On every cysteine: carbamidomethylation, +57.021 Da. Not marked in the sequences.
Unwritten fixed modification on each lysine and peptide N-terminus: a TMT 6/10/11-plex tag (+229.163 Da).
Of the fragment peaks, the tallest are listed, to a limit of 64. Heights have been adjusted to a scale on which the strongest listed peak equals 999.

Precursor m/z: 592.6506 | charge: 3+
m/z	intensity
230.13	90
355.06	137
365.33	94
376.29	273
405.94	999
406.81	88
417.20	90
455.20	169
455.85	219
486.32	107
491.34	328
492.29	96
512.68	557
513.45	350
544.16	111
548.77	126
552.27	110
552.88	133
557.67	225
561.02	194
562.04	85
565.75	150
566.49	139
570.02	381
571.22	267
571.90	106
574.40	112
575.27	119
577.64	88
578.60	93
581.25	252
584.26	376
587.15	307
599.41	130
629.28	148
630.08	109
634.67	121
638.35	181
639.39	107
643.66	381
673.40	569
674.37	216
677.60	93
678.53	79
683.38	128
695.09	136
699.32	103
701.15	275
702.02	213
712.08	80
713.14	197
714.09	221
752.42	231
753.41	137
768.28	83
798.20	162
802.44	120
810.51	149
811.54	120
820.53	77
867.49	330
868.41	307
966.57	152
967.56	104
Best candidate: ENTVHVDNFDK [99%]
PTMs: only the fixed ones | Chemical formula: C72[13C]8H124N18[15N]2O25 | Theoretical neutral mass: 1774.9256 Da | Precursor mass error: +2.5 ppm | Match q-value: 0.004 | Source protein: Collagen alpha-5(VI) chain (Col6a5, A6H584) | Residues: 1001-1011 | Organism: Mus musculus
Explained peaks:
405.94,b5++
673.40,b4
512.68,b7++
570.02,b8++
643.66,b9++
867.49,y5
491.34,y2
376.29,y1
752.42,y4
674.37,b4 iso1
638.35,y3
455.20,b6++ or b2-H2O
966.57,y6
810.51,b5
753.41,y4 iso1
574.40,b3
552.27,y7++
967.56,y6 iso1
492.29,y2 iso1

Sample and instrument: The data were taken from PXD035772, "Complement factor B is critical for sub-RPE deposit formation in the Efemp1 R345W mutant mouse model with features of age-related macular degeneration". The biological material was derived from Mus musculus. Digestion: trypsin. Spectra were recorded on Orbitrap Fusion Lumos using CID fragmentation. Fragment masses are of low resolution, good to about 0.5 m/z.